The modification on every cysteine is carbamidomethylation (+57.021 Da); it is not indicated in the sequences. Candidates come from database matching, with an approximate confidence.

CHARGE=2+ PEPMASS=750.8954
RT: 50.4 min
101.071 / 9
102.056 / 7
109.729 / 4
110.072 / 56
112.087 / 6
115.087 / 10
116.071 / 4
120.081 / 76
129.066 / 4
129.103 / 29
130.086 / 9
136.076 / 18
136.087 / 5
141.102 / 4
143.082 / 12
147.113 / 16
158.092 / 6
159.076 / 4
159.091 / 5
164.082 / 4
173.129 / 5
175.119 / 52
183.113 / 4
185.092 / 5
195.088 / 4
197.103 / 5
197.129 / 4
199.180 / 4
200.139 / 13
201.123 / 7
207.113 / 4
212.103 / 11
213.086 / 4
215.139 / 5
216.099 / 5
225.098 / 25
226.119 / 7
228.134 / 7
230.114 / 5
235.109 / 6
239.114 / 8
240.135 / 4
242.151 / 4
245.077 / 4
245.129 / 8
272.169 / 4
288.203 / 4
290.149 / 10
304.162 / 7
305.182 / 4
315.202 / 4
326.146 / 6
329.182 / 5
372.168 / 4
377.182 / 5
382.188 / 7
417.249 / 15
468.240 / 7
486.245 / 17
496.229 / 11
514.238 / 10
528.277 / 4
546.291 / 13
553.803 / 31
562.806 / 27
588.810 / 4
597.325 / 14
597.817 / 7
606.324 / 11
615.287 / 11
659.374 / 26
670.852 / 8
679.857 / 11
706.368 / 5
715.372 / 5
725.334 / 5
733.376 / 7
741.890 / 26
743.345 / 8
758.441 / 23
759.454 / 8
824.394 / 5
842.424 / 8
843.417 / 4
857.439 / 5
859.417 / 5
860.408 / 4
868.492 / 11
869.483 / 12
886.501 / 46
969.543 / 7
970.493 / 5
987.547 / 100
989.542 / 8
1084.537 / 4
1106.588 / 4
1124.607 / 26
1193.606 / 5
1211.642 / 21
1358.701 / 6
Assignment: AAFSHTQVIELER [very strong, 99%]
Modifications: none | Calculated monoisotopic mass: 1499.7732 Da | Precursor error: +2.0 ppm | Share of listed intensity explained: 77% | Bonds covered: 12 of 12 | Protein: Homeobox protein Nkx-3.1 (NKX3-1, Q99801) | Location: 129-141 | Observed mass: 1499.776 Da
Fragment matches:
y1+ +R 175.119
y2+ +E 304.162
y3+ +L 417.249
y4+ +E 546.291
y5+ +I 659.374
y6+ +V 758.441
y7+ +Q 886.501
y8+ +T 987.547
y9+ +H 1124.607
y9++ 562.806
y10+ +S 1211.642
y10++ 606.324
y11+ +F 1358.701
y11++ 679.857
y12++ +A 715.372
b2+ +AA 143.082
b3+ +F 290.149
b4+ +S 377.182
b5+ +H 514.238
b6+ +T 615.287
b7+ +Q 743.345
b8+ +V 842.424
b10+ +IE 1084.537
y1-NH3+ 158.092
y4-H2O+ 528.277
y7-H2O+ 868.492
y7-NH3+ 869.483
y8-H2O+ 969.543
y9-H2O+ 1106.588
y9-H2O++ 553.803
y10-H2O++ 597.325
y10-NH3++ 597.817
y11-H2O++ 670.852
y12-H2O++ 706.368
b5-H2O+ 496.229
b7-H2O+ 725.334
b8-H2O+ 824.394
a2+ 115.087
a5+ 486.245
prec-H2O++ 741.890
int. SH-CO 197.103
int. QV-CO 200.139
int. FS-CO 207.113
int. TQ-H2O 212.103
int. SH 225.098
int. QV 228.134
int. TQ 230.114
int. FS 235.109
int. HT 239.114
int. SHT 326.146
int. TQV 329.182
int. FSH 372.168
imm. Q 101.071
imm. E 102.056
imm. H 110.072
imm. R-NH3 112.087
imm. F 120.081

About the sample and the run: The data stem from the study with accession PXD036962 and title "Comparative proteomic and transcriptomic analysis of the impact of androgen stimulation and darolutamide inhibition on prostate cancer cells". Organism of origin: Homo sapiens. Sample conditions: strain: VCaP; material: prostate cancer cell line. Protease: trypsin. Instrument = Q Exactive Plus; fragmentation = HCD.